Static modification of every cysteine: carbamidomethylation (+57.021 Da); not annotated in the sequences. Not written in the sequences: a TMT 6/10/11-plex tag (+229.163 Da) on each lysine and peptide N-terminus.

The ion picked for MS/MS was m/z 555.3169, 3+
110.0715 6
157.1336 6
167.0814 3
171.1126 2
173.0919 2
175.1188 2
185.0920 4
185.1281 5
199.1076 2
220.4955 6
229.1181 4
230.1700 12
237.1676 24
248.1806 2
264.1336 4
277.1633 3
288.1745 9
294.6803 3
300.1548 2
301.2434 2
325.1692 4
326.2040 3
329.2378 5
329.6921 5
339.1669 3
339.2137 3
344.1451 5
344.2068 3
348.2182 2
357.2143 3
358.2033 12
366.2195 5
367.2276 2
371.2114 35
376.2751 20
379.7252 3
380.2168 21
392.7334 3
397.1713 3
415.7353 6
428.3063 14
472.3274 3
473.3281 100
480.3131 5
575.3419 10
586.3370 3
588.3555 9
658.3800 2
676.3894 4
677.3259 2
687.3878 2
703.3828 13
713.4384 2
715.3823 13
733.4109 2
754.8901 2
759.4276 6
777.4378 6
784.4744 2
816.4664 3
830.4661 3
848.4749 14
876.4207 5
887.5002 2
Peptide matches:
1. VVM(+15.99)TTALDDPK (confidence 0.99)
PTMs: oxidation on M3
Formula: C67[13C]8H128N14[15N]2O23S
Theoretical neutral mass: 1662.9268 Da
Explained intensity: 58%
From protein: Response regulator (DQK91_01115, A0A6P1ZPW9)
Organism: Oceanidesulfovibrio marinus
Observed mass: 1662.929 Da
Residues the ladder does not order: none
Labelled peaks: y(1) (376.28), y(2) (473.33), y(2)^2 (237.17), y(3) (588.36), y(3)^2 (294.68), y(4) (703.38), y(5) (816.47), y(6) (887.50), b(1) (329.24), b(2) (428.31), b(3) (575.34), b(4) (676.39), b(5) (777.44), b(6) (848.47), b(4)-H2O (658.38), b(5)-CH4SO (713.44), b(5)-H2O (759.43), b(6)-CH4SO (784.47), b(6)-H2O (830.47), a(1) (301.24), internal-AL-CO (157.13), internal-TA (173.09), internal-AL (185.13), internal-LD (229.12), internal-ALD (300.15), internal-LDD (344.15), whole tag (230.17)

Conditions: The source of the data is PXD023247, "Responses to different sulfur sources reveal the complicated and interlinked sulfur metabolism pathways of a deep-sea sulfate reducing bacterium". The sample comes from Oceanidesulfovibrio marinus. Digestion enzyme: trypsin. Tandem mass spectra were obtained on Q Exactive Plus by means of HCD fragmentation.